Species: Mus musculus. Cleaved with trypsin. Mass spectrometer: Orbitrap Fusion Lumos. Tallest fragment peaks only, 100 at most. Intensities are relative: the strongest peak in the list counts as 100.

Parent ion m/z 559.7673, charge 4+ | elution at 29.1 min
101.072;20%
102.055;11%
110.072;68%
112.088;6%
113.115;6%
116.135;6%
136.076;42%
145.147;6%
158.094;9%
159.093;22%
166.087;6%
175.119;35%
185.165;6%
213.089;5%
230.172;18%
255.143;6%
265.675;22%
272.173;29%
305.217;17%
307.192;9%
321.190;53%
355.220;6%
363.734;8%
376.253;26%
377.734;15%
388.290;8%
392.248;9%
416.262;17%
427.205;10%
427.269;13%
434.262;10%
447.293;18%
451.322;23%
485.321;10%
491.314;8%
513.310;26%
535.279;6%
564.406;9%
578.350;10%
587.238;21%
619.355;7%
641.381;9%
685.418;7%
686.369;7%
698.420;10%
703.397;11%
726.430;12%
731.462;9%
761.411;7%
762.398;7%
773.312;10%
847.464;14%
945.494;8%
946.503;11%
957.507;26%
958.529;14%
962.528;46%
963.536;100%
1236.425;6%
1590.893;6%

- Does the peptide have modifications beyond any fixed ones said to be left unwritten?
  Yes, it bears a TMTpro tag on the N-terminus, oxidation on M6 and carbamidomethylation on C12.

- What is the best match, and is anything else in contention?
  [+304.2071]-AHQLVM[+15.9949]EGYNWC[+57.0215]HDR
Certainty: 99%

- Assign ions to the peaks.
  175.119 (y1 +R), 427.205 (y3 +HD), 587.238 (y4 +C[+57.0215]), 773.312 (y5 +W), 376.253 (b1 +[+304.2071]-A), 513.310 (b2 +H), 641.381 (b3 +Q), 321.190 (b3^2+), 377.734 (b4^2+ +L), 427.269 (b5^2+ +V), 158.094 (y1-NH3), 485.321 (a2), 101.072 (imm Q), 102.055 (imm E), 110.072 (imm H), 112.088 (imm R-NH3), 136.076 (imm Y), 159.093 (imm W), 305.217 (tag ion)

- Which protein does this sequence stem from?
  Serine/threonine-protein phosphatase 2A catalytic subunit alpha isoform (Ppp2ca, P63330), residues 240 to 254 (other genes whose proteins hold it: 1).

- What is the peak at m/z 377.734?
  The signal at m/z 377.734 corresponds to b4^2+, namely the first 4 residues (AHQL), charge 2+.

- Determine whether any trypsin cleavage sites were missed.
  No, none.

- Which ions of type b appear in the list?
  b1, b2, b3, b4 and b5.